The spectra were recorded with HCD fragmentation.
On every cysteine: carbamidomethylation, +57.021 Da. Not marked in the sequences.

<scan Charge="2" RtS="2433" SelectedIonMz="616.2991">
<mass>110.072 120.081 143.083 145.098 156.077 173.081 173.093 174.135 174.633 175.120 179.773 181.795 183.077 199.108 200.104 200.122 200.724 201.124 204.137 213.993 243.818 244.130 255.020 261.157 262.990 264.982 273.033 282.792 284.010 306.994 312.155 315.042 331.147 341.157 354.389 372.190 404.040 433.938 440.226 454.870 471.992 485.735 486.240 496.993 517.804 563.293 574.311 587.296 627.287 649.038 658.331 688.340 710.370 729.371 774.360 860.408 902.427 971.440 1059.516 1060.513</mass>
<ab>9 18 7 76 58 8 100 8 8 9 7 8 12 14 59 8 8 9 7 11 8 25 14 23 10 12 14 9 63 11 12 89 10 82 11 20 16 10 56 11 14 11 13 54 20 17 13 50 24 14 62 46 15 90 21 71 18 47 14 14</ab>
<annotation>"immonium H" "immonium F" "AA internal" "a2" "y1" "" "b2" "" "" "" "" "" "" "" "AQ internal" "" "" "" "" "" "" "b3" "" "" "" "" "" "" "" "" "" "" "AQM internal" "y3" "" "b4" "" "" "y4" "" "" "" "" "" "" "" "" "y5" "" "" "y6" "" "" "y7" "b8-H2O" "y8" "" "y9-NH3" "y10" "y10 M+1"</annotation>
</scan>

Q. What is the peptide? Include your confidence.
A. TAAQMAAFVGQH 99%